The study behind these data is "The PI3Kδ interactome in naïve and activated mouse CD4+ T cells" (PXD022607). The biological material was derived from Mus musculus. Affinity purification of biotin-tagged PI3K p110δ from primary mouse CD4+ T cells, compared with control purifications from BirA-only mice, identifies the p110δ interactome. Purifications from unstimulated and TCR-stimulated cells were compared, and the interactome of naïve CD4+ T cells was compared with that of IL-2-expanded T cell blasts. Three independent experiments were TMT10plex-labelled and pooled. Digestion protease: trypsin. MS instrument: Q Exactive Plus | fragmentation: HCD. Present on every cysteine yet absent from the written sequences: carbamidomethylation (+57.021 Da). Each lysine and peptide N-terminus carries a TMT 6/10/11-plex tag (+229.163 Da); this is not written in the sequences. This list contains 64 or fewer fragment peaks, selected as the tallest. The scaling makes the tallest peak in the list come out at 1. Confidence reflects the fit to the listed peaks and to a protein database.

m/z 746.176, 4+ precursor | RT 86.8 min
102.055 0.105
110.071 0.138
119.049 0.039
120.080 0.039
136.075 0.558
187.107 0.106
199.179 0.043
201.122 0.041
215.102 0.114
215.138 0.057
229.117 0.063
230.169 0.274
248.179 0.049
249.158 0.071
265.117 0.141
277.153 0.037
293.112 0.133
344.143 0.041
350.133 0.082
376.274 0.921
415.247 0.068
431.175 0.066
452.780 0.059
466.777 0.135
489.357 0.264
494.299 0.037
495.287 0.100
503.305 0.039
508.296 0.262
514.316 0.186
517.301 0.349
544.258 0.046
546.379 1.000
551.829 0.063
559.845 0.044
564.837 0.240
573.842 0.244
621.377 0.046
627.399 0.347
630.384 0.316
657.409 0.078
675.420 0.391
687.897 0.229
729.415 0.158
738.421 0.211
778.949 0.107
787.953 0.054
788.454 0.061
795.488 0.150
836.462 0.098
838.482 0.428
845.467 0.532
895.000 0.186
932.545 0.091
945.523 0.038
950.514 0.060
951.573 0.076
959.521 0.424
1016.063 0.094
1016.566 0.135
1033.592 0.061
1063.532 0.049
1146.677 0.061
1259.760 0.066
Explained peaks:
ion	m/z
y1 +K	376.274
y2 +I	489.357
y3 +G	546.379
y4 +E	675.420
y5 +Y	838.482
y6 +I	951.573
b2 +GQ	415.247
b3 +V	514.316
b4 +L	627.399
b6 +PA	795.488
b7 +H	932.545
b7²⁺	466.777
b8 +T	1033.592
b8²⁺	517.301
b9 +L	1146.677
b9²⁺	573.842
b10 +L	1259.760
b10²⁺	630.384
b11²⁺ +N(deam)	687.897
b12²⁺ +T	738.421
b13²⁺ +V	787.953
b14²⁺ +D	845.467
b15²⁺ +V	895.000
b16²⁺ +E	959.521
b17²⁺ +L	1016.063
y4-H2O	657.409
b8-NH3	1016.566
b8-H2O²⁺	508.296
b9-H2O²⁺	564.837
b10-H2O²⁺	621.377
b12-H2O²⁺	729.415
b13-H2O²⁺	778.949
b14-H2O²⁺	836.462
b16-H2O²⁺	950.514
VD-CO internal	187.107
TV internal	201.122
VD internal	215.102
TL internal	215.138
LN(deam) internal	229.117
IY-CO internal	249.158
YE-CO internal	265.117
IY internal	277.153
YE internal	293.112
DVE internal	344.143
YEG internal	350.133
N(deam)TVD internal	431.175
E immonium	102.055
H immonium	110.071
Y immonium	136.075
tag ion	230.169
b13²⁺+i	788.454
Peptide call: GQVLPAHTLLN(deam)TVDVELIYEGIK 99%
Modifications: deamidation on N11
Elemental formula: C131[13C]8H227N29[15N]2O40
Monoisotopic mass: 2980.6891 Da
Protein: Acetyl-CoA carboxylase 1 (Acaca, Q5SWU9)
Position in protein: 657-679
Organism: Mus musculus
Observed mass: 2980.675 Da